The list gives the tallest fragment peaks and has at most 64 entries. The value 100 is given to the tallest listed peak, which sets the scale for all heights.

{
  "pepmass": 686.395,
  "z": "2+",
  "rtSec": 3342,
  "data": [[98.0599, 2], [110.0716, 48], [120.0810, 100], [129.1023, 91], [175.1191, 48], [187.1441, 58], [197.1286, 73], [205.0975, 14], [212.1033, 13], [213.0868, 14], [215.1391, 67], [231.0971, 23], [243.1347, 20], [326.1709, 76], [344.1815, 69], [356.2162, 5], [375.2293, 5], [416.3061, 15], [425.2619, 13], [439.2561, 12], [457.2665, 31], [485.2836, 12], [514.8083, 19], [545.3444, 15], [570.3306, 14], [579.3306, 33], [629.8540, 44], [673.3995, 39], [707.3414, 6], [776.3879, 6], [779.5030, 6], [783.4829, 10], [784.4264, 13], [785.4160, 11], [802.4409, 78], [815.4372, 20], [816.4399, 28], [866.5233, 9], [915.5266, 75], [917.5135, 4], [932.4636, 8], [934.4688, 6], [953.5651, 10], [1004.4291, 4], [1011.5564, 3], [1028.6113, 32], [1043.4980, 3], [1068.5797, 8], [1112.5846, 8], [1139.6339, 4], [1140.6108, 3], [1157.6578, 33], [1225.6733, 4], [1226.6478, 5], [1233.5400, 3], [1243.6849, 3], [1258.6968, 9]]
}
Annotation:
y4 545.3444
y5 +Q 673.3995
y6 +E 802.4409
y7 +L 915.5266
y8 +L 1028.6113
y8^2 514.8083
y9 +E 1157.6578
y9^2 579.3306
y10 +T 1258.6968
y10^2 629.8540
b2 +LT 215.1391
b3 +E 344.1815
b4 +L 457.2665
b10 1225.6733
y1-H2O 129.1023
y6-H2O 784.4264
y6-NH3 785.4160
y9-H2O 1139.6339
y9-H2O^2 570.3306
b2-H2O 197.1286
b3-H2O 326.1709
b4-H2O 439.2561
a2 187.1441
int(TE-H2O) 213.0868
int(TE) 231.0971
int(EL) 243.1347
int(ELL) 356.2162
Candidates:
  LTELLEQERLK (confidence 0.99)
Mods: none
Bond coverage: 8 of 10
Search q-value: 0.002
Source protein: Treacle protein (Tcof1, O08784)
Position in protein: 1163-1173
Organism: Mus musculus
Peptide ends: one end was not made by the enzyme
Residues whose order the peaks leave open: E8-L10

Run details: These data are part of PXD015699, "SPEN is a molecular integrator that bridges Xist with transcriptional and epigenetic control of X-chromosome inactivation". This sample is of Mus musculus origin. The peptides come from proteins digested with trypsin. The spectra come from Q Exactive HF-X, and fragmentation was by HCD.